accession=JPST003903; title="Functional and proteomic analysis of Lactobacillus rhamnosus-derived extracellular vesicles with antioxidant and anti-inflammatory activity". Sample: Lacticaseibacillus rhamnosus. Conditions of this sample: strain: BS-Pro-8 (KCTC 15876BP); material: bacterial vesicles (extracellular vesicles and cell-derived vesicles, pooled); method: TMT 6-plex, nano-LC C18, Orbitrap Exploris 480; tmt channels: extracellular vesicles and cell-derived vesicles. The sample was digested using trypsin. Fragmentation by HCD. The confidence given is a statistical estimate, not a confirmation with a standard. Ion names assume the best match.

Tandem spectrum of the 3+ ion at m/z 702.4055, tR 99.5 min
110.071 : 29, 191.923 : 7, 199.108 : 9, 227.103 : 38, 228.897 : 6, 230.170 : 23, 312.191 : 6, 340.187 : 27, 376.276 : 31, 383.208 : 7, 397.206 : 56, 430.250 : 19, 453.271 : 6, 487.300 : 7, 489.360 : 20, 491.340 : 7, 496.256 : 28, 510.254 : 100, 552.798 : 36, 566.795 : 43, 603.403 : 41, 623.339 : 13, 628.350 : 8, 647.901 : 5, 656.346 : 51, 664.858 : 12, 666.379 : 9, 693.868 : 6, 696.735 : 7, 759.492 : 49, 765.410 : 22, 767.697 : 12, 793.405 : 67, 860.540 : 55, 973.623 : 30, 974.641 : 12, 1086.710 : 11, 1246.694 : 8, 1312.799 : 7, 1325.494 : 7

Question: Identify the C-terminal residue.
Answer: Residue: lysine (K).

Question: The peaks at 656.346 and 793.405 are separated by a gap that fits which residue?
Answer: A residue mass of 137.059, that of histidine (H), matches the observed gap of 137.059.

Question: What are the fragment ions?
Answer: y1 +K[TMT6plex] (376.276) | y2 +L (489.360) | y3 +N (603.403) | y5 +GV (759.492) | y6 +T (860.540) | y7 +L (973.623) | y8 +I (1086.710) | y10 +PE (1312.799) | b2 +[TMT6plex]-AE (430.250) | b4 +PE (656.346) | b5 +H (793.405) | b5 2+ (397.206) | b7 2+ +PE (510.254) | b8 2+ +I (566.795) | b9 2+ +L (623.339) | y10-H2O 2+ (647.901) | b10-H2O 2+ (664.858) | a4 (628.350) | a5 (765.410) | precursor-NH3 3+ (696.735) | internal EP-CO (199.108) | internal EP (227.103) | internal PEI (340.187) | internal PEIL (453.271) | imm H (110.071) | tag ion (230.170)

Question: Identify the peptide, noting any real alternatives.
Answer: [TMT6plex]-AEPEHPEILTGVNLK[TMT6plex] - confident, 99%

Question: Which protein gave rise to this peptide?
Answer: ABC transporter ATP-binding protein (sufC, A0A0D6U823), residues 15 to 29.

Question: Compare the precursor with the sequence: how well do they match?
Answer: m/z (calc) = 702.4051; error = +0.6 ppm.